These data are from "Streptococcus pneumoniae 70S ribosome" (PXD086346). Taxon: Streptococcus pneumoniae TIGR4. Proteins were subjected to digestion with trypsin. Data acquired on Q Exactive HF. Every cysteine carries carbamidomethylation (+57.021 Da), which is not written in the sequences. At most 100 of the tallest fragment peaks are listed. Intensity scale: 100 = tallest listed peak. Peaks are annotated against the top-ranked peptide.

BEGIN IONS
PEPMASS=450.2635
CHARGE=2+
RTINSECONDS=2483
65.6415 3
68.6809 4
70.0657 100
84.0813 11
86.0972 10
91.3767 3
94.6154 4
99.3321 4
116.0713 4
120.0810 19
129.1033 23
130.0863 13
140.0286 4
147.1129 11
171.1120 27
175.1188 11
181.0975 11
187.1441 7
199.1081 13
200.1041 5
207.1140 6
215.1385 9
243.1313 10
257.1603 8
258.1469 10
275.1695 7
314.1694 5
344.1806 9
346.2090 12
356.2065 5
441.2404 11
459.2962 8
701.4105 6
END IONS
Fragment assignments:
- y1 +K, 147.11
- y2 +Q, 275.17
- y3 +A, 346.21
- y4 +I, 459.30
- y6 +LE, 701.41
- b2 +PT, 199.11
- b4 +LE, 441.24
- y1-H2O, 129.10
- y1-NH3, 130.09
- y2-H2O, 257.16
- y2-NH3, 258.15
- b2-H2O, 181.10
- a2, 171.11
- int TL-CO, 187.14
- int AQ, 200.10
- int TL, 215.14
- int EIA, 314.17
- int TLE, 344.18
- immonium P, 70.07
- immonium K-NH3, 84.08
- immonium L/I, 86.10
Peptide matches:
- PTLEIAQK [0.99]
Formula: C40H70N10O13
Matched intensity: 80%
Bond coverage: 5 of 7
Protein's organism: Streptococcus pneumoniae